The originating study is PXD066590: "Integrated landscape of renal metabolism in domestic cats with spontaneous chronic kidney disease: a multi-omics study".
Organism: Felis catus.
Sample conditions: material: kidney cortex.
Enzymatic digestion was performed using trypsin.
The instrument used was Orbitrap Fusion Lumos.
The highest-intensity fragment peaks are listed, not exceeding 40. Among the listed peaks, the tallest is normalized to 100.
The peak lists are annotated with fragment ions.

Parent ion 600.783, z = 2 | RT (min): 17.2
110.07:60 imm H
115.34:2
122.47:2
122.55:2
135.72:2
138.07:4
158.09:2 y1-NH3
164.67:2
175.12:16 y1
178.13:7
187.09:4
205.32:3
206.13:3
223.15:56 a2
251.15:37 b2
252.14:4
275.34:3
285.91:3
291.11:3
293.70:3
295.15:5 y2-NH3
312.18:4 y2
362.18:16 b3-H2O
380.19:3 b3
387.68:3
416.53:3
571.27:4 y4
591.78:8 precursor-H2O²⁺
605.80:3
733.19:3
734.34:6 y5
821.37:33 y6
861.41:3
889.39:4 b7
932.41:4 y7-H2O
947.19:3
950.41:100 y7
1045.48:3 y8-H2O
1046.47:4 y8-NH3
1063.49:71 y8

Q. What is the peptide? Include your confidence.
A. HLESYC(+57.02)VHR
Assignment confidence: very high
Competing matches: none

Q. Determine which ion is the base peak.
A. The peak at m/z 950.41 belongs to y7, i.e. the last 7 residues (ESYCVHR), charge 1+.